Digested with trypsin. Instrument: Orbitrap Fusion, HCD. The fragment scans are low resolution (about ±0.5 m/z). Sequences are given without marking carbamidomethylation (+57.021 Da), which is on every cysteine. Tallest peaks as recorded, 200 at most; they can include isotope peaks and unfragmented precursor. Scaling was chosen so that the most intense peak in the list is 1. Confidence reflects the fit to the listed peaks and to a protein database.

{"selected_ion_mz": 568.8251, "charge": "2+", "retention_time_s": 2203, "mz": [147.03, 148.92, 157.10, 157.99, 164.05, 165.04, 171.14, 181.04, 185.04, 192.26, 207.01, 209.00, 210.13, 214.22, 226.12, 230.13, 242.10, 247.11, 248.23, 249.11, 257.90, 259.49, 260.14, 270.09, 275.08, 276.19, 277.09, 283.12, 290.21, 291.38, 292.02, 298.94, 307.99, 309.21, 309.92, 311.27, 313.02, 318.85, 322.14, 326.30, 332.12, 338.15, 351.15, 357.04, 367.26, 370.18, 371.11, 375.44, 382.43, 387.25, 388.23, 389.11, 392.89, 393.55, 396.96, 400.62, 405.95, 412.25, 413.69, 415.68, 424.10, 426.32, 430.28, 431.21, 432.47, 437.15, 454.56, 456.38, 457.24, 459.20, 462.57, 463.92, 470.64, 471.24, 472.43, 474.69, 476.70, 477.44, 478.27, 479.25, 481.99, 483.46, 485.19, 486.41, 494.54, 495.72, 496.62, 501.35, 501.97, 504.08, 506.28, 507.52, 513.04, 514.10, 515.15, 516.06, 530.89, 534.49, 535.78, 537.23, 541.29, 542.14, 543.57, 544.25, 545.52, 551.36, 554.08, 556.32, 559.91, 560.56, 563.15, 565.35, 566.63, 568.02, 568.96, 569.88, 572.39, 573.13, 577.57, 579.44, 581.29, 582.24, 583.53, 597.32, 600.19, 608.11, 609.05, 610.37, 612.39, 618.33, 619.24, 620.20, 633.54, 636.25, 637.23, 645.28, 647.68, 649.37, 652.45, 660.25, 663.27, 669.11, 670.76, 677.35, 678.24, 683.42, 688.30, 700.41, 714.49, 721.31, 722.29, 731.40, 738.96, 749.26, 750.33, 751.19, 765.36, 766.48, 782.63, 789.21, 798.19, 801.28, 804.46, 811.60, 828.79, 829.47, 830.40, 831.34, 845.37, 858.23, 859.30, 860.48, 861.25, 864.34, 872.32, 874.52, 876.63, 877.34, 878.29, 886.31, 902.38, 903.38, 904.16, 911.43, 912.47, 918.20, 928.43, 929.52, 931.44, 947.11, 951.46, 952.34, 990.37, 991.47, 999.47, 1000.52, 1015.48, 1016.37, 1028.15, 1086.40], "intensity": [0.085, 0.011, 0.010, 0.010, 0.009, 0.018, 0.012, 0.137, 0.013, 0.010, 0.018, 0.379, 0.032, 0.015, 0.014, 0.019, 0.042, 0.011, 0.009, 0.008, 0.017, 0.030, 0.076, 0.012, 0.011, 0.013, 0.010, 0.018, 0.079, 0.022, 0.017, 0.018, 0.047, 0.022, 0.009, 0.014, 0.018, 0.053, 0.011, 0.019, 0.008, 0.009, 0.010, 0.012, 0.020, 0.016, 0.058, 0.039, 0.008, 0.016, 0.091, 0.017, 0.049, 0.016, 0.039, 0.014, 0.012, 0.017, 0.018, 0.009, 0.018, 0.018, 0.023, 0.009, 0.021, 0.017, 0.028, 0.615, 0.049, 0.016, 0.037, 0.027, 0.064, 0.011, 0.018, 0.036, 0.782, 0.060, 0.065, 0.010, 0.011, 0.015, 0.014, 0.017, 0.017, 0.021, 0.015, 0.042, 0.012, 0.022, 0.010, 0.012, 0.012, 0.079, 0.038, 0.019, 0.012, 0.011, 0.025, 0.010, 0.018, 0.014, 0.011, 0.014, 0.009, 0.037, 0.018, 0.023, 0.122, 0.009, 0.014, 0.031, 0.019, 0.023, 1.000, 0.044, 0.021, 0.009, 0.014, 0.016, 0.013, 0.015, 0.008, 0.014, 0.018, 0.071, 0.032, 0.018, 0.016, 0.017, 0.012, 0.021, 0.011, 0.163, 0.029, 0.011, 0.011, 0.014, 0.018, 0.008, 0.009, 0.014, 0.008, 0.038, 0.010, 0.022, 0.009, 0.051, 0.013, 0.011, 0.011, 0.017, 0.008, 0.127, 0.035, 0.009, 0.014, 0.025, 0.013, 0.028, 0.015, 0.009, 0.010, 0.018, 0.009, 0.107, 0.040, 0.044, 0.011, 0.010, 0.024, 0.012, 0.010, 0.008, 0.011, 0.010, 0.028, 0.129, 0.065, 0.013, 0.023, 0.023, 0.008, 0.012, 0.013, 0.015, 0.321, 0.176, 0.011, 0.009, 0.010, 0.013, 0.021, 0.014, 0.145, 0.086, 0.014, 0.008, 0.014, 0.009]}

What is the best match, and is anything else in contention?
HAVEQALQLK
Reliability: almost certain

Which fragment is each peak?
147.03 = y1, 181.04 = a2, 209.00 = b2, 242.10 = y2-H2O, 260.14 = y2, 290.21 = b3-H2O, 307.99 = b3, 371.11 = y3-NH3, 388.23 = y3, 389.11 = y3 M+1, 437.15 = b4, 501.35 = y4, 559.91 = prec-H2O++, 636.25 = b6, 637.23 = b6 M+1, 700.41 = y6, 731.40 = b7-H2O, 749.26 = b7, 750.33 = b7 M+1, 829.47 = y7, 830.40 = y7 M+1, 859.30 = b8-H2O, 860.48 = b8-H2O M+1, 877.34 = b8, 878.29 = b8 M+1, 928.43 = y8, 929.52 = y8 M+1, 990.37 = b9, 991.47 = b9 M+1, 999.47 = y9, 1000.52 = y9 M+1

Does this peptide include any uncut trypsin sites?
Count: 0.

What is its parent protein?
Electron transfer flavoprotein small subunit (HMPREF0389_01597, D6GU07), residues 40 to 49.

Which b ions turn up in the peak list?
b2, b3, b4, b6, b7, b8 and b9.

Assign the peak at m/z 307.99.
Ion b3 is the peak at m/z 307.99: the first 3 residues (HAV), charge 1+.